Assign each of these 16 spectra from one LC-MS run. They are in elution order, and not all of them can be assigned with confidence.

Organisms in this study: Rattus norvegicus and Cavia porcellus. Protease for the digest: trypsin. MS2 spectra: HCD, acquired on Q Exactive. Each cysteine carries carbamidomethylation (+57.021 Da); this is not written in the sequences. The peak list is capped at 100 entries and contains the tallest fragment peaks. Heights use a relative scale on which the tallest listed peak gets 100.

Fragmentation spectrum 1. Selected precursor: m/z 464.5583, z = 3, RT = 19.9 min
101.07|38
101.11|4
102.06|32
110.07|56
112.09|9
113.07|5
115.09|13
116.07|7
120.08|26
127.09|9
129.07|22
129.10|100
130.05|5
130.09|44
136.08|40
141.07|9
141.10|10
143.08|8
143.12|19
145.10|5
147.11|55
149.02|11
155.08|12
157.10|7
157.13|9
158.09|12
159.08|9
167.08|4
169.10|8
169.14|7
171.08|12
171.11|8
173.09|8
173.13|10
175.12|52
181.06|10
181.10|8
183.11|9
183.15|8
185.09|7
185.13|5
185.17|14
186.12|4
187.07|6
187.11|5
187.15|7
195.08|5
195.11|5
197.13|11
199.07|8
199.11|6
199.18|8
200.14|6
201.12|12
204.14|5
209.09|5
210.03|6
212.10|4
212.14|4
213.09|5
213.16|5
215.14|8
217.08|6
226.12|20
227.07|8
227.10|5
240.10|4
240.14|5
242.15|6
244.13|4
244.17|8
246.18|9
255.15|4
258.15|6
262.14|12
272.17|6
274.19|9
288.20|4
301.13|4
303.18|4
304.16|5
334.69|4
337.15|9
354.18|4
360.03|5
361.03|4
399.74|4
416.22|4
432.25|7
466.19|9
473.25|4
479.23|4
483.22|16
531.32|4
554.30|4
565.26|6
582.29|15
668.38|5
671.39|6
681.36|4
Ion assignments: 147.11 -> y1 +K, 262.14 -> y2 +D, 432.25 -> y4 +AV, 531.32 -> y5 +V, 668.38 -> y6 +H, 334.69 -> y6++, 416.22 -> y7++ +Y, 129.07 -> b2 +GA, 129.10 -> y1-H2O, 130.09 -> y1-NH3, 244.13 -> y2-H2O, 240.10 -> b3-H2O, 101.07 -> a2, 101.11 -> immonium K, 102.06 -> immonium E, 110.07 -> immonium H, 136.08 -> immonium Y
Proposed peptide: GAEDSTYHVAVDK - 99%

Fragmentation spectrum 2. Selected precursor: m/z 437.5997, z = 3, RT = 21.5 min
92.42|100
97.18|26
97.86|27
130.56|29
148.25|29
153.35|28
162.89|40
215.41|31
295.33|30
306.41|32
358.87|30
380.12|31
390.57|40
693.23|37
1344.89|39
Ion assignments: none
Proposed peptide: ATSRSLGRPPLR - 60%

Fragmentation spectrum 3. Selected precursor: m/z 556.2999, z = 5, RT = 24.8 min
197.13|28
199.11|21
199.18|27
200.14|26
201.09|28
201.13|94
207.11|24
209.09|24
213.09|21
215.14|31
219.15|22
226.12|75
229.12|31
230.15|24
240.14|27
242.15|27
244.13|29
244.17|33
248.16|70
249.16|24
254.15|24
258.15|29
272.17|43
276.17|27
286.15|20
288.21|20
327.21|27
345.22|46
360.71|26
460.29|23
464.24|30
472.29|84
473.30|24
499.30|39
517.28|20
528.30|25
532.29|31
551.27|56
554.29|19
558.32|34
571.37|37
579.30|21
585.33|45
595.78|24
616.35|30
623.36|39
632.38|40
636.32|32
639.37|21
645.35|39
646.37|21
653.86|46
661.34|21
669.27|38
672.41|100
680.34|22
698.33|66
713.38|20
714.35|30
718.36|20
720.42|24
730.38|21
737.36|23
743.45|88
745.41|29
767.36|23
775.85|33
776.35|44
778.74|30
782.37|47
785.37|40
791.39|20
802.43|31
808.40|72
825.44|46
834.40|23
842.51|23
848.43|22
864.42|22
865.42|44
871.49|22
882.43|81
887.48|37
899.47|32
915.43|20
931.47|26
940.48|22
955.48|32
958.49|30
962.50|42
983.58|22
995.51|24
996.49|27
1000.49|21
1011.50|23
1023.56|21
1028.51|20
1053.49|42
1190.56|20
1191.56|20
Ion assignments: 248.16 -> y2 +TK, 345.22 -> y3 +P, 585.33 -> y9++, 653.86 -> y10++ +H, 778.74 -> y19+++, 201.13 -> b2 +SL, 579.30 -> b10++, 636.32 -> b11++ +N, 230.15 -> y2-H2O, 327.21 -> y3-H2O, 645.35 -> y10-NH3++, 745.41 -> y12-NH3++, 802.43 -> y13-NH3++
Proposed peptide: SLDKEAIREDNSIHWERPQKPTK - 90%
Further peaks fit a co-eluting peptide: ISLCHGNPSFSSETK, charge 3, m/z 555.27; its peaks: 464.24 -> y4, 551.27 -> y5, 782.37 -> b7, 785.37 -> y7, 882.43 -> y8, 1053.49 -> y10, 1190.56 -> y11

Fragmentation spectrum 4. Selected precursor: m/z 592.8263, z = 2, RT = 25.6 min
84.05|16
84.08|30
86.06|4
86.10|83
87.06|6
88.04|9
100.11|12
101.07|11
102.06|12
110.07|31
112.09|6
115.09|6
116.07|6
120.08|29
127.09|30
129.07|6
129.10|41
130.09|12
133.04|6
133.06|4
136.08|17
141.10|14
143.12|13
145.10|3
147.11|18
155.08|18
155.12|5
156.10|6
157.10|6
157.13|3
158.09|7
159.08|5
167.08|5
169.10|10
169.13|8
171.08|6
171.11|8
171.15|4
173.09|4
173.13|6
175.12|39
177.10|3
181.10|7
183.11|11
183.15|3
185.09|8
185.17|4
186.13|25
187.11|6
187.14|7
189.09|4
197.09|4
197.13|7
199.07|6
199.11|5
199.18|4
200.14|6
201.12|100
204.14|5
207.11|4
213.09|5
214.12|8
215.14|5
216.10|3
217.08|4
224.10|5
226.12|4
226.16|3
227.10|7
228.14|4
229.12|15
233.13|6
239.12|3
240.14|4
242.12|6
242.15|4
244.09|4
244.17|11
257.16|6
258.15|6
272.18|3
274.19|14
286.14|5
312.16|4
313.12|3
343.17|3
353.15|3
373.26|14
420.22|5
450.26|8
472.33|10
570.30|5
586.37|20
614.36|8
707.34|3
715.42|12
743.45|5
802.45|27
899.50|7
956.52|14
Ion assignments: 175.12 -> y1 +R, 274.19 -> y2 +V, 373.26 -> y3 +V, 472.33 -> y4 +V, 586.37 -> y5 +N, 715.42 -> y6 +E, 802.45 -> y7 +S, 899.50 -> y8 +P, 450.26 -> y8++, 956.52 -> y9 +G, 229.12 -> b2 +DI, 286.14 -> b3 +G, 158.09 -> y1-NH3, 257.16 -> y2-NH3, 88.04 -> a1, 201.12 -> a2, 258.15 -> a3, 224.10 -> int(GPS-H2O), 242.12 -> int(GPS), 343.17 -> int(ENV), 84.05 -> immonium E-H2O, 86.10 -> immonium L/I, 87.06 -> immonium N, 102.06 -> immonium E, 112.09 -> immonium R-NH3
Proposed peptide: DIGPSENVVVR - 99%

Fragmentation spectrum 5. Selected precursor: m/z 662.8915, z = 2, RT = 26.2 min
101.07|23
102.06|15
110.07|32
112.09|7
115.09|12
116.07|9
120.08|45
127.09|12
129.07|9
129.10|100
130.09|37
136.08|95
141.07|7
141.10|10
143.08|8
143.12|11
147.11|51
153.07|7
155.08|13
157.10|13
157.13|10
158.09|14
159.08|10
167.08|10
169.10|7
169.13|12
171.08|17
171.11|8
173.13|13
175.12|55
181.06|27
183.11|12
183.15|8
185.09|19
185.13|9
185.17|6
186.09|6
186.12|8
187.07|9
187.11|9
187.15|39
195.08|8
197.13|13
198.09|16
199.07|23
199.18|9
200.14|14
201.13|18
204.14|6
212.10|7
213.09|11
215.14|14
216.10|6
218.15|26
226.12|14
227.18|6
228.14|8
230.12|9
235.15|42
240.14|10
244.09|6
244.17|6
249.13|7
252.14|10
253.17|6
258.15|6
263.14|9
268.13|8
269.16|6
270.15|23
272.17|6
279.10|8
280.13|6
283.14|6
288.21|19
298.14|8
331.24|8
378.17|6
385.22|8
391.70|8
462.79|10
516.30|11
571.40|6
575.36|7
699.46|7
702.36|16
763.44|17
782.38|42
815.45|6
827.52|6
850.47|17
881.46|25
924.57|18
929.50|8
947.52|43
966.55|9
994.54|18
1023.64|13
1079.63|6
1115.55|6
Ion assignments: 147.11 -> y1 +K, 218.15 -> y2 +A, 331.24 -> y3 +L, 385.22 -> b3 +LRD, 782.38 -> b7, 391.70 -> b7++, 881.46 -> b8 +V, 994.54 -> b9 +L, 129.10 -> y1-H2O, 130.09 -> y1-NH3, 200.14 -> y2-H2O, 201.13 -> y2-NH3, 253.17 -> b2-NH3, 966.55 -> a9, 101.07 -> immonium Q, 112.09 -> immonium R-NH3
Proposed peptide: LRDQGPDVLLAK - 99%
Further peaks fit a co-eluting peptide: VYDPSTSTLSVR, charge 2, m/z 662.85; its peaks: 175.12 -> y1, 263.14 -> b2, 378.17 -> b3, 575.36 -> y5, 763.44 -> y7, 850.47 -> y8, 947.52 -> y9

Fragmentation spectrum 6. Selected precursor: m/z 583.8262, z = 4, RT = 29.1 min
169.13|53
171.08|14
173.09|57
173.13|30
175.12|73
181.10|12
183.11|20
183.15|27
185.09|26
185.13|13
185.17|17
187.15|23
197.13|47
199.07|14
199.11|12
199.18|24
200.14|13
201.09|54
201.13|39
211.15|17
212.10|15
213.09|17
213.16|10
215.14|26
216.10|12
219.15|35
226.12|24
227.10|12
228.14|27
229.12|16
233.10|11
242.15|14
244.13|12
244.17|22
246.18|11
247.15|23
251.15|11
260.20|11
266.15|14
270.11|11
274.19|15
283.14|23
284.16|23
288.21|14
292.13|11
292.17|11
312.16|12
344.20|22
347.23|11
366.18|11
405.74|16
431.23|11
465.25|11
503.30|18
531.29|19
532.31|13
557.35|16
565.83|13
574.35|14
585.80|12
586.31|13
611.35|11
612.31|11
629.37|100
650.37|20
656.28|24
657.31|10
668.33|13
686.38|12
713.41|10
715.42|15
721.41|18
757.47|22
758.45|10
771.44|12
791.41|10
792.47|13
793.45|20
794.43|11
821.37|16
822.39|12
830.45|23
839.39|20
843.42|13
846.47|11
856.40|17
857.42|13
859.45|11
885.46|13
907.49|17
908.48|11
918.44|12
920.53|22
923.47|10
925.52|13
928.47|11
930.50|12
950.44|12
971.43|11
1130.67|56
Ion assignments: 246.18 -> y2 +VK, 347.23 -> y3 +T, 532.31 -> y5 +GQ, 629.37 -> y6 +P, 757.47 -> y7 +K, 920.53 -> y8 +Y, 1130.67 -> y10 +PI, 565.83 -> y10++, 201.09 -> b2 +AE, 611.35 -> y6-H2O, 270.11 -> b3-H2O, 173.09 -> a2
Proposed peptide: AESPVFVQTDKPIYKPGQTVK - 90%

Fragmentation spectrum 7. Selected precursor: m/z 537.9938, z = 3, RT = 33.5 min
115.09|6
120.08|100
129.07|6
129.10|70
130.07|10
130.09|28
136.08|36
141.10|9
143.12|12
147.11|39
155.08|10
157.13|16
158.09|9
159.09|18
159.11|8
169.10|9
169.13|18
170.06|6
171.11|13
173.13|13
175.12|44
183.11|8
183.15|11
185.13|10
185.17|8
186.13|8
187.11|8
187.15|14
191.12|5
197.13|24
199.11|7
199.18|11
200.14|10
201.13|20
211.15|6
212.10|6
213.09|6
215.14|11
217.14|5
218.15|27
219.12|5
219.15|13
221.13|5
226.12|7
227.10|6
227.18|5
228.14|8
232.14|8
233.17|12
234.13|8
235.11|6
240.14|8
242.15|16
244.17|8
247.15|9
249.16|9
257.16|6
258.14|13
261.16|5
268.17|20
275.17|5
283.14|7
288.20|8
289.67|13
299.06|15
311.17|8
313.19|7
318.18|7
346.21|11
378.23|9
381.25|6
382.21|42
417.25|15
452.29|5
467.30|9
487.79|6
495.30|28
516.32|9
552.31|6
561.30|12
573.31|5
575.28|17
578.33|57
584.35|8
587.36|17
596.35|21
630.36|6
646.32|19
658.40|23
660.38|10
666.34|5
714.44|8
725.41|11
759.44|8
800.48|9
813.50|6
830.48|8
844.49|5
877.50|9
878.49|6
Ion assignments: 147.11 -> y1 +K, 275.17 -> y2 +Q, 346.21 -> y3 +A, 417.25 -> y4 +A, 516.32 -> y5 +V, 587.36 -> y6 +A, 658.40 -> y7 +A, 844.49 -> y9 +SV, 159.09 -> b3++ +TSK, 584.35 -> b6 +PGL, 129.10 -> y1-H2O, 130.09 -> y1-NH3, 257.16 -> y2-H2O, 258.14 -> y2-NH3, 199.11 -> b4-NH3++
Proposed peptide: TSKPGLLASVAAVAAQK - 99%

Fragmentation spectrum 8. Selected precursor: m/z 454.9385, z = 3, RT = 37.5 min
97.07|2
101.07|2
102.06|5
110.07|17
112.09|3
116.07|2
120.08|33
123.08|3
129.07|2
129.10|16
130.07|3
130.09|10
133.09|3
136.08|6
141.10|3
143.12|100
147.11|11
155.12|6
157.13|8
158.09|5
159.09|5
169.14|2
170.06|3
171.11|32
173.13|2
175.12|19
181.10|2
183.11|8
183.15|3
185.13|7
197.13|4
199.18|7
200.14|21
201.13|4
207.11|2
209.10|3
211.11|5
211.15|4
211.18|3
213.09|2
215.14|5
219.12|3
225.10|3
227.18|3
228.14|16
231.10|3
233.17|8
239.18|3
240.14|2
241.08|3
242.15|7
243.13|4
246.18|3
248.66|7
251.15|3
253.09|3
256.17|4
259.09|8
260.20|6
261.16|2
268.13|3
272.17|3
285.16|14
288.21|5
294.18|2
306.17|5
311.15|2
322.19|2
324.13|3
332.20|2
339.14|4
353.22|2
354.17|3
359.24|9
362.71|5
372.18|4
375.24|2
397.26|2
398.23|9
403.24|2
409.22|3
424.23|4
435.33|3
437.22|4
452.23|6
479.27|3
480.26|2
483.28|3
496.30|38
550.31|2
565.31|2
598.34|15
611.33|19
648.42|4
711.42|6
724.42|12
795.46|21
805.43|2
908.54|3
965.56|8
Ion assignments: 175.12 -> y1 +R, 288.21 -> y2 +L, 359.24 -> y3 +A, 496.30 -> y4 +H, 248.66 -> y4++, 611.33 -> y5 +D, 306.17 -> y5++, 724.42 -> y6 +L, 362.71 -> y6++, 795.46 -> y7 +A, 398.23 -> y7++, 908.54 -> y8 +L, 965.56 -> y9 +G, 483.28 -> y9++, 171.11 -> b2 +GL, 285.16 -> b3 +N, 158.09 -> y1-NH3, 479.27 -> y4-NH3, 268.13 -> b3-NH3, 143.12 -> a2, 157.13 -> int(LA-CO), 185.13 -> int(LA), 200.14 -> int(LN-CO), 209.10 -> int(HA), 225.10 -> int(DH-CO), 228.14 -> int(LN), 242.15 -> int(GLA), 253.09 -> int(DH), 322.19 -> int(HAL), 324.13 -> int(DHA), 437.22 -> int(ALDH), 110.07 -> immonium H, 112.09 -> immonium R-NH3
Proposed peptide: GLNLGLALDHALR - 99%

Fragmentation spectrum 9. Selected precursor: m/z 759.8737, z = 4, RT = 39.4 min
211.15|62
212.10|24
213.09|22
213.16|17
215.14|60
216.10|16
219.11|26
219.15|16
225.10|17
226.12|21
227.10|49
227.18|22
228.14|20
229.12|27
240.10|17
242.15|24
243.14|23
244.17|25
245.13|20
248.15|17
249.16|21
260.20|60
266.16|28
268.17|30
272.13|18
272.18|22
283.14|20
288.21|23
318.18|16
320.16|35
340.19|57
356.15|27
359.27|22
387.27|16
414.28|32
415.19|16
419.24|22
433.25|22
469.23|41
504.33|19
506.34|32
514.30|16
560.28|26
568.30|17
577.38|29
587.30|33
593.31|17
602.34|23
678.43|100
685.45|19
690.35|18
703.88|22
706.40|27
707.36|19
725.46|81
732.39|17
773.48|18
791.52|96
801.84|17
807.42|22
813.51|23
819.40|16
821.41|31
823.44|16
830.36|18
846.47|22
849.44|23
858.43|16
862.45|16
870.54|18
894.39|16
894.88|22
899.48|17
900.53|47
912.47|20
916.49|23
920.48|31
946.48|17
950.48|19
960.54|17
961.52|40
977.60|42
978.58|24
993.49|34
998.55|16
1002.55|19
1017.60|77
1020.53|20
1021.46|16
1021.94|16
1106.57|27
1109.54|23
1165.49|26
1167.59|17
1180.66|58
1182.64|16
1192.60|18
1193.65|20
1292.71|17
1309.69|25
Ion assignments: 260.20 -> y2 +LK, 359.27 -> y3 +V, 506.34 -> y4 +F, 577.38 -> y5 +A, 678.43 -> y6 +T, 791.52 -> y7 +L, 977.60 -> y8 +W, 266.16 -> b2 +HK, 1165.49 -> b11, 801.84 -> b15++, 830.36 -> b16++ +G, 894.39 -> b17++ +Q, 960.54 -> y8-NH3, 248.15 -> b2-H2O, 1021.46 -> b20-H2O++, 1021.94 -> b20-NH3++, 318.18 -> int(AFV), 320.16 -> int(TAF)
Proposed peptide: HKDGSYSAFGDHDGKGQGNTWLTAFVLK - 85%

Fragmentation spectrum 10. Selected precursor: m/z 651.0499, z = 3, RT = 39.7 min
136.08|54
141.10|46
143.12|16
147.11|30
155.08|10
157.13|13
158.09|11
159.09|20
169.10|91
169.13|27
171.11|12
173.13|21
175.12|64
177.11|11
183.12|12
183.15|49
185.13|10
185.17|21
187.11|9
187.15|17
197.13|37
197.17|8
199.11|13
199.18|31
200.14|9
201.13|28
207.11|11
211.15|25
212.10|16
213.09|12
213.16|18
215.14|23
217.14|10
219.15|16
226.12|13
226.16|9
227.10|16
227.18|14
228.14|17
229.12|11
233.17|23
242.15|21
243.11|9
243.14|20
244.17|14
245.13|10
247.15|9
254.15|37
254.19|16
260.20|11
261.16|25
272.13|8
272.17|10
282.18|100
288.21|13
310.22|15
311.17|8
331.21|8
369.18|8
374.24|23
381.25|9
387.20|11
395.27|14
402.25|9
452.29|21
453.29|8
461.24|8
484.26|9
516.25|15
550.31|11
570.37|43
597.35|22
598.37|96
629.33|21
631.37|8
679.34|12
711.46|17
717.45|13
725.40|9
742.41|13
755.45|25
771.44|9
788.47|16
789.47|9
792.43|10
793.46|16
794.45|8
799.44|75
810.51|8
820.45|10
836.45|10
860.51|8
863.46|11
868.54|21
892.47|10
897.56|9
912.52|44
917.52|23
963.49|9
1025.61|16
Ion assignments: 175.12 -> y1 +R, 402.25 -> y3 +IN, 598.37 -> y5 +PV, 711.46 -> y6 +I, 897.56 -> y8 +SV, 242.15 -> b2 +IQ, 484.26 -> b4 +NQ, 597.35 -> b5 +L, 725.40 -> b6 +Q, 158.09 -> y1-NH3, 789.47 -> y14-H2O++
Proposed peptide: IQNQLQTDLSVIPVINR - 90%

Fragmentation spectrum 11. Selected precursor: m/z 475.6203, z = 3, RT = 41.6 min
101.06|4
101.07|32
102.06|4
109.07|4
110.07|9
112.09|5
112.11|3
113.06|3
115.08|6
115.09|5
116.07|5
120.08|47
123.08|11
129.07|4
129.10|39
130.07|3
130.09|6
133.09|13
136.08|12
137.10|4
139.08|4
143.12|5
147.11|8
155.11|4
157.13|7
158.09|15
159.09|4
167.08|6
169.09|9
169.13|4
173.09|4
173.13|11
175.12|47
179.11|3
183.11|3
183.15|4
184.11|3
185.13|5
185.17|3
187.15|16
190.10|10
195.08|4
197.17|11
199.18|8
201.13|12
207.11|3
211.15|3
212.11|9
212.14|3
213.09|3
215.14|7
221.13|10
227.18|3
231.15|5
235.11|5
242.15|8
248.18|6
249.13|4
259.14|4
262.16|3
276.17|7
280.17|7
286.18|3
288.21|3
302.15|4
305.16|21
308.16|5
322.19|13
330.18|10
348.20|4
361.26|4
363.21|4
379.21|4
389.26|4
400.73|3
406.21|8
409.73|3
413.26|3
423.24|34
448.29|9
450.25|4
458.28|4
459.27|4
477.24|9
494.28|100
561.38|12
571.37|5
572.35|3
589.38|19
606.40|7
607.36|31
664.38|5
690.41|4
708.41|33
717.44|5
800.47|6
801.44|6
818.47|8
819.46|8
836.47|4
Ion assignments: 175.12 -> y1 +R, 322.19 -> y2 +F, 423.24 -> y3 +T, 494.28 -> y4 +A, 607.36 -> y5 +L, 708.41 -> y6 +T, 836.47 -> y7 +Q, 276.17 -> b2 +KF, 589.38 -> b5 +SLL, 717.44 -> b6 +Q, 158.09 -> y1-NH3, 305.16 -> y2-NH3, 406.21 -> y3-NH3, 409.73 -> y7-H2O++, 259.14 -> b2-NH3, 458.28 -> b4-H2O, 459.27 -> b4-NH3, 571.37 -> b5-H2O, 572.35 -> b5-NH3, 800.47 -> b7-H2O, 248.18 -> a2, 561.38 -> a5, 157.13 -> int(LA-CO), 173.09 -> int(AT), 173.13 -> int(SL-CO), 183.11 -> int(SL-H2O), 185.13 -> int(LA), 187.15 -> int(TL-CO), 199.18 -> int(LL-CO), 201.13 -> int(SL), 207.11 -> int(FS-CO), 215.14 -> int(TL), 221.13 -> int(TF-CO), 227.18 -> int(LL), 235.11 -> int(FS), 242.15 -> int(LQ), 249.13 -> int(TF), 286.18 -> int(TLA), 330.18 -> int(FSL-H2O), 348.20 -> int(FSL), 101.07 -> immonium Q, 112.09 -> immonium R-NH3, 120.08 -> immonium F
Proposed peptide: KFSLLQTLATFR - 99%

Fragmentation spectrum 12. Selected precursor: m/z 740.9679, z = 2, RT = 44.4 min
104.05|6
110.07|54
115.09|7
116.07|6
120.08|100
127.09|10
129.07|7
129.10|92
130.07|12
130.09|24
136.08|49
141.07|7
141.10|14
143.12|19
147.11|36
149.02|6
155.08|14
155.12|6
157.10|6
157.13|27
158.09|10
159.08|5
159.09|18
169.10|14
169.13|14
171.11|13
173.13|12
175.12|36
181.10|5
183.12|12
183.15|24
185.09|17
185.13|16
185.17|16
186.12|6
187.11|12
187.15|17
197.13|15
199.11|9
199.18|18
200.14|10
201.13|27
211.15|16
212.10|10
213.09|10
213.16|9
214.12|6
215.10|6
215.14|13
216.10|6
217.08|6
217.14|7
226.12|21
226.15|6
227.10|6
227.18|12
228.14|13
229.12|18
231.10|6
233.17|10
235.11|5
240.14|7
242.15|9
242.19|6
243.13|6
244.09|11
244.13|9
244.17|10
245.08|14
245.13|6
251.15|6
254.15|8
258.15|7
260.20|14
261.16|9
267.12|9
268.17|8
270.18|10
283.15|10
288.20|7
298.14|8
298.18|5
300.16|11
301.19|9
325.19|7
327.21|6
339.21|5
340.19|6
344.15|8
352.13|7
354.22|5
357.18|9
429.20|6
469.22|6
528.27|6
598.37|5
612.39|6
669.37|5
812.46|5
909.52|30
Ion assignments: 147.11 -> y1 +K, 260.20 -> y2 +L, 185.09 -> b2 +[+42.0106]-AA, 298.18 -> b3 +L, 129.10 -> y1-H2O, 130.09 -> y1-NH3, 157.10 -> a2, 270.18 -> a3
Proposed peptide: [+42.0106]-AALKDQLIVNLLK - 50%

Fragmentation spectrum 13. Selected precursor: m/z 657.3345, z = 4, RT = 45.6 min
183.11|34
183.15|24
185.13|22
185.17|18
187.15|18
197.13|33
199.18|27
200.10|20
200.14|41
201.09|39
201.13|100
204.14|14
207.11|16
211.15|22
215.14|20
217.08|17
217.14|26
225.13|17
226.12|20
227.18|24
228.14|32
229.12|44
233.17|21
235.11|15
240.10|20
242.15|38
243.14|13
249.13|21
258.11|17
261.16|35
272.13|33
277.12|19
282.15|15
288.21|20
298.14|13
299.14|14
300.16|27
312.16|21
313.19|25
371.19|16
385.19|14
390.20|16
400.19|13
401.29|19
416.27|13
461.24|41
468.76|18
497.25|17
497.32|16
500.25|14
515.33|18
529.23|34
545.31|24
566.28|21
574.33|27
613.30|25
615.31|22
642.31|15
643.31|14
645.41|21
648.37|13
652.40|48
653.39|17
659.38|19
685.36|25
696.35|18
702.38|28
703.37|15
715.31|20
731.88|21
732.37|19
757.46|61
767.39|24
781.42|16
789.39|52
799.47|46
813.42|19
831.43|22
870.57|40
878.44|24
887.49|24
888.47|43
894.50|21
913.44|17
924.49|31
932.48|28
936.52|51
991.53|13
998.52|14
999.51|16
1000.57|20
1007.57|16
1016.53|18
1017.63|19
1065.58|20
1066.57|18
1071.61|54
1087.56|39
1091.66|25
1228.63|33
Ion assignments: 288.21 -> y2 +IR, 515.33 -> y4 +QV, 652.40 -> y5 +H, 799.47 -> y6 +F, 936.52 -> y7 +H, 468.76 -> y7++, 1065.58 -> y8 +E, 1228.63 -> y9 +Y, 696.35 -> y10++ +Y, 731.88 -> y11++ +A, 767.39 -> y12++ +A, 201.13 -> b2 +VT, 497.32 -> y4-H2O, 183.11 -> b2-H2O, 312.16 -> b3-H2O, 613.30 -> b6-H2O
Proposed peptide: VTEGPFFSEVAAYYEHFHQVIR - 90%

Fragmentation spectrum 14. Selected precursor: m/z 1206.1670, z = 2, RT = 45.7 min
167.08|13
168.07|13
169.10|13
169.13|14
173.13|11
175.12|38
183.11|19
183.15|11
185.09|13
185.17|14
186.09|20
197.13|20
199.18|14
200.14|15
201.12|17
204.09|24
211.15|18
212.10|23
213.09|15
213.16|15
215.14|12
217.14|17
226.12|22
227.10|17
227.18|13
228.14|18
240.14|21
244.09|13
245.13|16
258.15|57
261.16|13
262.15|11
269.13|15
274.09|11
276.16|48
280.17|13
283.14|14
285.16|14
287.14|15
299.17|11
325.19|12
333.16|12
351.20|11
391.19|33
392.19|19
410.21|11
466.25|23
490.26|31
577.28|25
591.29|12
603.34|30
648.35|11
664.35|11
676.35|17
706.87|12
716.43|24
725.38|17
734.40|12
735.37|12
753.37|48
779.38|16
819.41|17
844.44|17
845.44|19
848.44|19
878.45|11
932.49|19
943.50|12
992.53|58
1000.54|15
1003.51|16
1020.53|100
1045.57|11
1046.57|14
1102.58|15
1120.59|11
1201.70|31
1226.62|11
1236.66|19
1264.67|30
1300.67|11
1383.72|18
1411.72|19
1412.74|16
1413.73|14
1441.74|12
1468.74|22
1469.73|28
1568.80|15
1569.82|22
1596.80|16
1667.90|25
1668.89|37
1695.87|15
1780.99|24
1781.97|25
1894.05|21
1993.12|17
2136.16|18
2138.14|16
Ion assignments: 276.16 -> y2 +EK, 391.19 -> y3 +D, 490.26 -> y4 +V, 603.34 -> y5 +L, 716.43 -> y6 +L, 186.09 -> b2 +AN, 287.14 -> b3 +T, 753.37 -> b6 +FYR, 1020.53 -> b9 +PGL, 1264.67 -> b11 +PF, 1411.72 -> b12 +F, 1468.74 -> b13 +G, 1596.80 -> b14 +Q, 1695.87 -> b15 +V, 848.44 -> b15++, 2136.16 -> b19, 258.15 -> y2-H2O, 269.13 -> b3-H2O, 735.37 -> b6-H2O, 1003.51 -> b9-NH3, 725.38 -> a6, 992.53 -> a9, 1236.66 -> a11, 285.16 -> int(GQV), 333.16 -> int(FGQ), 577.28 -> int(PFFGQ), 676.35 -> int(PFFGQV)
Proposed peptide: ANTFYRPGLPFFGQVLLVDEK - 99%

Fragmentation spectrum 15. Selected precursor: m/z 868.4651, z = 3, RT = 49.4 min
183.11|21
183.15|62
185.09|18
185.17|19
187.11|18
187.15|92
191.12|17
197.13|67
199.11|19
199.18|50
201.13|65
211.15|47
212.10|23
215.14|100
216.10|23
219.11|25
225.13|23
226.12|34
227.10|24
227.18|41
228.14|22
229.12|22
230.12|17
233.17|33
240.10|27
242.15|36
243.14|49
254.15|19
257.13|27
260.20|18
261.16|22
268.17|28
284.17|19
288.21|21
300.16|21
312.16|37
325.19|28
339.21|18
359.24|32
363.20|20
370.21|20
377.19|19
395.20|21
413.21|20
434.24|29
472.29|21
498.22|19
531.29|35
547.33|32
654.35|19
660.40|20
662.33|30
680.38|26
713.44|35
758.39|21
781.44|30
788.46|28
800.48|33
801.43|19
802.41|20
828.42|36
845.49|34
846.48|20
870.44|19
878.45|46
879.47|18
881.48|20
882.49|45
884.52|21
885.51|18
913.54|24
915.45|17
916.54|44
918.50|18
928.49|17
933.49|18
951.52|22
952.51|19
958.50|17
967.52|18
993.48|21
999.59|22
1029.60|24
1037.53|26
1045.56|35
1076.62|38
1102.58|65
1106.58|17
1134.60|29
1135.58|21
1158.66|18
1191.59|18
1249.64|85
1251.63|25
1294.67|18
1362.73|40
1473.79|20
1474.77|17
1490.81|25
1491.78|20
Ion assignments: 288.21 -> y2 +LR, 359.24 -> y3 +A, 531.29 -> y5 +GD, 781.44 -> y7 +HI, 882.49 -> y8 +T, 1045.56 -> y9 +Y, 1102.58 -> y10 +G, 1249.64 -> y11 +F, 1362.73 -> y12 +I, 1490.81 -> y13 +Q, 243.14 -> b2 +EI, 225.13 -> b2-H2O, 312.16 -> b3-H2O, 413.21 -> b4-H2O, 654.35 -> b6-H2O, 967.52 -> b9-H2O, 215.14 -> a2, 300.16 -> int(DAL), 370.21 -> int(IQQ)
Proposed peptide: EISTQIEAIQQIFGYTHIGDALR - 90%

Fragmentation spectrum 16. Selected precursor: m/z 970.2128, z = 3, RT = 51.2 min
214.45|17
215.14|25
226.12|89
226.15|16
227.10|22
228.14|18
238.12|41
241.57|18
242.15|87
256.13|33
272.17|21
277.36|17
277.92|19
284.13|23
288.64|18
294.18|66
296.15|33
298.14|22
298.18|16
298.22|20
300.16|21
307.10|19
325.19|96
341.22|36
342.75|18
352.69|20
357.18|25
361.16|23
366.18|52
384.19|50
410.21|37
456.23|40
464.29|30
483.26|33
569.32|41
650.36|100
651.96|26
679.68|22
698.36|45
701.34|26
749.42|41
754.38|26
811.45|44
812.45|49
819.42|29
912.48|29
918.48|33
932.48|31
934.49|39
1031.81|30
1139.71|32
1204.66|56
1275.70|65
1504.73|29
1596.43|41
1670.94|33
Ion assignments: 294.18 -> y2 +FK, 464.29 -> y4 +GI, 650.36 -> y6 +GE, 749.42 -> y7 +V, 1204.66 -> y12, 1275.70 -> y13 +A, 242.15 -> b2 +IQ, 341.22 -> b3 +V, 228.14 -> int(VAG), 238.12 -> int(PGT-H2O), 256.13 -> int(PGT), 300.16 -> int(EGI), 325.19 -> int(QVP), 357.18 -> int(GEGI), 384.19 -> int(PGTQ), 456.23 -> int(PQVM), 483.26 -> int(PGTQV), 569.32 -> int(PQVML), 698.36 -> int(PQVMLE)
Proposed peptide: IQVPQVMLELPGTQVAGGDLLVGEGIFK - 90%